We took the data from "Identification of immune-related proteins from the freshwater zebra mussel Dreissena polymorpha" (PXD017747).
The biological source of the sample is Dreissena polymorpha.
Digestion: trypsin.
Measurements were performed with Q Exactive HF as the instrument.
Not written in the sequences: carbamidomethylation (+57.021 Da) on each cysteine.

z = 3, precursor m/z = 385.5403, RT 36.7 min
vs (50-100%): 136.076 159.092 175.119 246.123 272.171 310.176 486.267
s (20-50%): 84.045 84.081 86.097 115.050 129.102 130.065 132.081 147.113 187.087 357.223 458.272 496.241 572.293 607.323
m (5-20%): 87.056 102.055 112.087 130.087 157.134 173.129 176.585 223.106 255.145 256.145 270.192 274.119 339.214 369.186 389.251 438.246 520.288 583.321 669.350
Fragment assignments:
175.119,y1+ +R
272.171,y2+ +P
572.293,y4+ +WN
669.350,y5+ +P
270.192,b2+ +RL
357.223,b3+ +S
486.267,b4+ +E
583.321,b5+ +P
255.145,y2-NH3+
369.186,y3-NH3+
339.214,b3-H2O+
458.272,a4+
84.045,immonium E-H2O
86.097,immonium L/I
87.056,immonium N
102.055,immonium E
112.087,immonium R-NH3
159.092,immonium W
Best candidate: RLSEPWNPR
Reliability: 0.99
Other possibilities: none
Monoisotopic mass: 1153.5992 Da; Error: -0.1 ppm; Share of listed intensity explained: 45%; Backbone bonds with an ion: 6 of 8; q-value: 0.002; Protein: Fibrinogen C-terminal domain-containing protein (DPMN_051349, A0A9D4CHP6); Location: 22-30; Measured neutral mass: 1153.599 Da; Peptide ends: one end was not made by the enzyme